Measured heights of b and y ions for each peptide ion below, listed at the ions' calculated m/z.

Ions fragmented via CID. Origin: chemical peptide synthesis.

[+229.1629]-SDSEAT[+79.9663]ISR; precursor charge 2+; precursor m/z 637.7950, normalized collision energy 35
262.151 41 y2
314.147 1 y5 2+
317.202 8 b1
375.235 97 y3
378.668 1 y6 2+
432.229 100 b2
479.698 3 y8 2+
519.261 25 b3
556.249 4 y4
627.286 16 y5
648.304 46 b4
719.341 12 b5
843.361 45 y7
900.355 4 b6
958.388 2 y8
1013.439 4 b7
1100.471 5 b8

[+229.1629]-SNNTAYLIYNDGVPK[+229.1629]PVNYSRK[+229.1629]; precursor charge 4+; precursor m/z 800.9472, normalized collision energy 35
376.276 7 y1
431.245 1 b2
498.295 3 y6 2+
516.320 36 y9 3+
545.288 3 b3
546.822 7 y7 2+
549.343 6 y10 3+
568.350 94 y11 3+
606.693 4 y12 3+
619.409 1 y3
644.707 10 y13 3+
646.336 4 b4
699.062 26 y14 3+
717.373 28 b5
725.451 6 y8 2+
736.756 17 y15 3+
773.977 93 y9 2+
774.451 100 y16 3+
782.472 12 y4
823.511 4 y10 2+
828.805 4 y17 3+
852.022 23 y11 2+
852.484 26 y18 3+
880.436 28 b6
886.167 3 y19 3+
896.515 1 y5
909.536 14 y12 2+
942.504 3 b21 3+
962.196 3 y21 3+
966.557 39 y13 2+
993.520 29 b7
995.584 6 y6
1048.089 51 y14 2+
1055.073 1 b15 2+
1092.636 6 y7
1103.599 1 b16 2+
1104.631 12 y15 2+
1106.604 20 b8
1153.133 1 b17 2+
1210.155 1 b18 2+
1242.704 1 y17 2+
1269.668 4 b9
1498.738 10 b11
1546.947 1 y9
1555.759 1 b12
1654.827 1 b13

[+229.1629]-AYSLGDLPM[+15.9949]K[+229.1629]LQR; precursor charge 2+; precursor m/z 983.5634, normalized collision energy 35
836.435 100 b6
949.519 14 b7
1017.608 7 y6
1130.692 43 y7

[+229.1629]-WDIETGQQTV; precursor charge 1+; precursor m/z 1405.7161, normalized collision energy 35
416.250 5 b1
531.276 66 b2
532.273 3 y5
644.361 31 b3
773.403 75 b4
874.451 38 b5
875.447 3 y8
931.472 26 b6
1059.531 82 b7
1187.589 100 b8
1288.637 54 b9

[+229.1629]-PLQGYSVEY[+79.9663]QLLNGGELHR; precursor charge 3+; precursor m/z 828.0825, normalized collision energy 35
312.178 7 y2
327.223 5 b1
334.677 1 y6 2+
391.699 4 y7 2+
425.262 16 y3
440.307 12 b2
448.241 8 y8 2+
504.783 19 y9 2+
554.305 13 y4
568.366 21 b3
611.326 16 y5
625.387 9 b4
668.347 67 y6
690.327 9 y11 2+
754.848 11 y12 2+
782.390 100 y7
788.450 62 b5
804.383 15 y13 2+
847.898 7 y14 2+
875.482 30 b6
895.474 57 y8
929.430 4 y15 2+
957.941 13 y16 2+
974.551 72 b7
1008.559 17 y9
1078.512 3 y18 2+
1103.593 41 b8
1136.617 9 y10
1154.564 34 b18 2+
1346.623 12 b9
1379.647 4 y11
1474.682 10 b10
1508.689 3 y12
1587.766 7 b11
1700.850 3 b12

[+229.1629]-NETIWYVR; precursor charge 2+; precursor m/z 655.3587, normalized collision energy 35
274.187 5 y2
344.213 24 b1
437.251 22 y3
473.256 45 b2
574.303 44 b3
623.330 24 y4
687.387 97 b4
736.414 17 y5
837.462 62 y6
873.467 100 b5
966.504 24 y7
1036.530 72 b6
1135.599 41 b7